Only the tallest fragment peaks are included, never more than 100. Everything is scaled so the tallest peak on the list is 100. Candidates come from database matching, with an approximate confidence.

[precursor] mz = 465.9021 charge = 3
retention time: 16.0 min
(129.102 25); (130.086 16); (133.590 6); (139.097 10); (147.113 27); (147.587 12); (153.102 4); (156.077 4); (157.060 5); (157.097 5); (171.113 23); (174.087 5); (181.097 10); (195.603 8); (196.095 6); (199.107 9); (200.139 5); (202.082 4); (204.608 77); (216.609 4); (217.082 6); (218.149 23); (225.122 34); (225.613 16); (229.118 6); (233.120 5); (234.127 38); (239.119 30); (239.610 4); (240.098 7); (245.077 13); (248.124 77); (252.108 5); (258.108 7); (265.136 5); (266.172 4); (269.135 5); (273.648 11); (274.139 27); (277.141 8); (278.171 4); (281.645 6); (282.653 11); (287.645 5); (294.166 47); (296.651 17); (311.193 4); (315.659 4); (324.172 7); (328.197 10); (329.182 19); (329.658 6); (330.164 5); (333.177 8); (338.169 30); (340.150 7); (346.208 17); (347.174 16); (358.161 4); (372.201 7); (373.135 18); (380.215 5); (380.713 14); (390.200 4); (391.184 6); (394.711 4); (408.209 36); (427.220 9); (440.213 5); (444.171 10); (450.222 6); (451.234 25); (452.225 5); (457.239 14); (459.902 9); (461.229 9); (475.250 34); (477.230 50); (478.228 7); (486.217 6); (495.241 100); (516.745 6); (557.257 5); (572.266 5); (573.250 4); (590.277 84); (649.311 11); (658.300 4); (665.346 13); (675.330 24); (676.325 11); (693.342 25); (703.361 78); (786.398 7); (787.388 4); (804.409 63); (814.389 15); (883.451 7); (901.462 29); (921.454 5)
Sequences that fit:
* RHNSPTLDEQAK [very high, 99%]
Modified residues: none | Chemical formula: C57H94N20O21 | Calculated monoisotopic mass: 1394.6902 Da | Explained intensity: 81% | Organism: Marchantia polymorpha | Neutral mass: 1394.684 Da | Residues the ladder does not order: R1-H2
Fragment assignments:
129.10 → y1-H2O
130.09 → y1-NH3
147.11 → y1
147.59 → b2^2
171.11 → internal PT-CO
174.09 → internal NS-CO
181.10 → internal PT-H2O
195.60 → b3-H2O^2
196.10 → b3-NH3^2
199.11 → internal PT
200.14 → y2-H2O
202.08 → internal NS
204.61 → b3^2
217.08 → internal DE-CO
218.15 → y2
229.12 → internal LD
239.12 → b4-H2O^2
239.61 → b4-NH3^2
240.10 → internal EQ-H2O
245.08 → internal DE
248.12 → b4^2
252.11 → internal HN
258.11 → internal EQ
266.17 → a2
277.14 → b2-NH3
287.65 → b5-H2O^2
294.17 → b2
296.65 → b5^2
328.20 → y3-H2O
329.18 → y3-NH3
330.16 → internal TLD
338.17 → b6-H2O^2
340.15 → internal LDE-H2O
346.21 → y3
347.17 → b6^2
358.16 → internal LDE
373.14 → internal DEQ
380.22 → a3
390.20 → b3-H2O
391.18 → b3-NH3
394.71 → b7-H2O^2
408.21 → b3
427.22 → internal PTLD
444.17 → internal DEQA
451.23 → y8^2
452.23 → b8-H2O^2
457.24 → y4-H2O
459.90 → parent-H2O^3
461.23 → b8^2
475.25 → y4
477.23 → b4-H2O
486.22 → internal LDEQ
495.24 → b4
516.75 → b9-H2O^2
572.27 → y5-H2O
573.25 → y5-NH3
590.28 → y5
665.35 → a6
675.33 → b6-H2O
693.34 → b6
703.36 → y6
786.40 → y7-H2O
787.39 → y7-NH3
804.41 → y7
883.45 → y8-H2O
901.46 → y8
921.45 → b8

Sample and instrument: The biological source of the sample is Marchantia polymorpha. Proteins were cut into peptides with trypsin. Instrument: Orbitrap Exploris 480; fragmentation: HCD.